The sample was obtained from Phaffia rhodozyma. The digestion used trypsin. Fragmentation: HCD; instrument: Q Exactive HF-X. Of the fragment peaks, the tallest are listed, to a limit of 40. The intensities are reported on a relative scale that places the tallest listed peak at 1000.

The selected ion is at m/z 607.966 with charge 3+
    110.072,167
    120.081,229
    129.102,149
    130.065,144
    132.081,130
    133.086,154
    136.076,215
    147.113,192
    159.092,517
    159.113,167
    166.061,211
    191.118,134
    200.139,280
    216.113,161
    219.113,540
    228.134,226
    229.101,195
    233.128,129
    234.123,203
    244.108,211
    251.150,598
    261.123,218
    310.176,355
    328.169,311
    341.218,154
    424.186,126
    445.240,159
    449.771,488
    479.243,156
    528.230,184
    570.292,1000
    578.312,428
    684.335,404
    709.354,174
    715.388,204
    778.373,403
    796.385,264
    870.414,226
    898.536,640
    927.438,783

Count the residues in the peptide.
Number of residues: 15.

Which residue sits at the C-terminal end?
K, lysine.

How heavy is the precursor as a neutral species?
Computed: 1820.876 Da. Method: (m/z − 1.00728) × 3.

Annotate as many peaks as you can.
110.072 (imm. H), 129.102 (y1-H2O), 136.076 (imm. Y), 147.113 (y1), 159.092 (imm. W), 216.113 (int. GW-CO), 229.101 (int. PM), 233.128 (int. PY-CO), 244.108 (int. GW), 251.150 (b2), 261.123 (int. PY), 310.176 (y2), 328.169 (int. PMV), 424.186 (int. PYY), 479.243 (b4), 570.292 (y4), 578.312 (b5), 684.335 (y5), 709.354 (b6), 778.373 (b7-H2O), 796.385 (b7), 870.414 (y6), 927.438 (y7)

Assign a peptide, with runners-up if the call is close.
{"IHPMVMSVGWNPYYK": "99%"}

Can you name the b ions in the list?
b2, b4, b5, b6 and b7.

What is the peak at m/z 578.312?
For m/z 578.312, the assignment is b5: the first 5 residues (IHPMV), charge 1+.

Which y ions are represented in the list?
y1, y2, y4, y5, y6 and y7.